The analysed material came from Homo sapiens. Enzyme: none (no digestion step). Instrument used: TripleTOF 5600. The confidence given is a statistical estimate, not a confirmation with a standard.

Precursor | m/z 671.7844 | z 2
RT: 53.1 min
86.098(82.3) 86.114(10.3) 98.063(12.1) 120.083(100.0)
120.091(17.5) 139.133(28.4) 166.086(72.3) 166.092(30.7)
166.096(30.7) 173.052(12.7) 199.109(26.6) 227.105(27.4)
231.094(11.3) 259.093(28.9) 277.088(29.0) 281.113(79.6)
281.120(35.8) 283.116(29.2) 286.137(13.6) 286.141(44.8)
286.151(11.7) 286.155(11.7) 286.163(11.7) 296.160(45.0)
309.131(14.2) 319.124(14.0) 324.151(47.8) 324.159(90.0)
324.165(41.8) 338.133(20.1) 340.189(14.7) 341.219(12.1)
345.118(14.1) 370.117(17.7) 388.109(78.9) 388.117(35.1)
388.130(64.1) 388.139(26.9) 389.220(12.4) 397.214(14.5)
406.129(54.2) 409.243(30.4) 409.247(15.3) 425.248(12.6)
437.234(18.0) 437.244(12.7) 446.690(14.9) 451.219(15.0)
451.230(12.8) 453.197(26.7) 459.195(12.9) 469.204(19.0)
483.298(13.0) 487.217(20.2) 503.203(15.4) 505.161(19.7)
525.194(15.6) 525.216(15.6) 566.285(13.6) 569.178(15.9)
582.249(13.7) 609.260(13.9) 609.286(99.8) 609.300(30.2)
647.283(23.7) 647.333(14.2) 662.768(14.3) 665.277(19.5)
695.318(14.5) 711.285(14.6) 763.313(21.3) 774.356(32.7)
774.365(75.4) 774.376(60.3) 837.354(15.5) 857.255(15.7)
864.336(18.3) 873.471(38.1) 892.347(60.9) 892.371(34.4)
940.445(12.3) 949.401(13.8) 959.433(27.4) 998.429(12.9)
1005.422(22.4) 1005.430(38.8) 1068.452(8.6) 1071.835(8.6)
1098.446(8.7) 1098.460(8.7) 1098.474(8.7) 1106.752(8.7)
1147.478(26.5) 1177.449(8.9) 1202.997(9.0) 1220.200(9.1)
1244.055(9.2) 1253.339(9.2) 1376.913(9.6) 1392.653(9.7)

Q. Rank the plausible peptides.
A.
1. EEM(ox)YPPEIGDF [high, 99%]

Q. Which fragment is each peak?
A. [(166.09, "y1"), (281.11, "y2"), (338.13, "y3"), (451.22, "y4"), (774.37, "y7"), (259.09, "b2"), (406.13, "b3"), (892.35, "b7"), (1005.42, "b8"), (388.12, "b3-H2O"), (231.09, "a2"), (662.77, "precursor-H2O 2+"), (286.14, "internal IGD"), (340.19, "internal PEI"), (487.22, "internal YPPE"), (609.29, "internal PPEIGD"), (86.10, "imm. L/I"), (120.08, "imm. F")]

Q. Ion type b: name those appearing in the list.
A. b2, b3, b7 and b8.

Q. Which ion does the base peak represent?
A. At m/z 120.083 the ion is imm. F, which denotes the immonium ion of phenylalanine.